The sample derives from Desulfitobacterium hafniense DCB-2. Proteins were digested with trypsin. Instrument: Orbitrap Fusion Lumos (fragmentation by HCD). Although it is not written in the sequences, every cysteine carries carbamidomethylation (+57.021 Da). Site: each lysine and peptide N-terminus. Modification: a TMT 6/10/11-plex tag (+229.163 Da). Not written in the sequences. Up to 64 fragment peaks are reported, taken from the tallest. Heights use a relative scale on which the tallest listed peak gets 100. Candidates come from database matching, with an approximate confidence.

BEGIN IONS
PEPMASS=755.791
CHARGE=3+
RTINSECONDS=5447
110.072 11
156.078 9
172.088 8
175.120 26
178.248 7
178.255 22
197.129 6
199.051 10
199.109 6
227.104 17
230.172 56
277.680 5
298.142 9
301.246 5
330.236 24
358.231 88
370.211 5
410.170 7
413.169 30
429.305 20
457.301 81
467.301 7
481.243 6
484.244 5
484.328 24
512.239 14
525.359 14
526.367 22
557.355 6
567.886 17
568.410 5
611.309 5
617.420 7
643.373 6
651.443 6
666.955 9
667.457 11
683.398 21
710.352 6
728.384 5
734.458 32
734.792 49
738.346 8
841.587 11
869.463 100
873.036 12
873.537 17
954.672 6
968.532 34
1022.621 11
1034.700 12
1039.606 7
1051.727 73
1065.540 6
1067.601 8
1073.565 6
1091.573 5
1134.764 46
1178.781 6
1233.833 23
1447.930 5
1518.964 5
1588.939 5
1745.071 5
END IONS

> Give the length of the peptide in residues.
16 residues.

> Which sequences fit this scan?
QVPEADVVM(+15.99)PLKPVIR (prob. 0.99)

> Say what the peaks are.
b6 at 869.463 | b1 at 358.231 | b2 at 457.301 | y7 at 1051.727 | cleaved tag at 230.172 | p-CH4SO+++ M+1 at 734.792 | y8-CH4SO at 1134.764 | b7 at 968.532 | p-CH4SO+++ at 734.458 | int(PEAD) at 413.169 | y1 at 175.120 | a1 at 330.236 | y4 at 484.328 | y9-CH4SO at 1233.833 | y7++ at 526.367 | b4 at 683.398 | a2 at 429.305 | int(PE) at 227.104 | int(PEADV) at 512.239 | y7-NH3 at 1034.700 | y5 at 841.587 | int(PEA) at 298.142 | b8 at 1067.601 | a8 at 1039.606 | y4-NH3 at 467.301 | int(PE-CO) at 199.109 | y6 at 954.672 | int(VP) at 197.129 | y12-CH4SO at 1518.964 | int(PEADVV) at 611.309 | int(PLK) at 568.410 | y14-CH4SO at 1745.071 | y11-CH4SO at 1447.930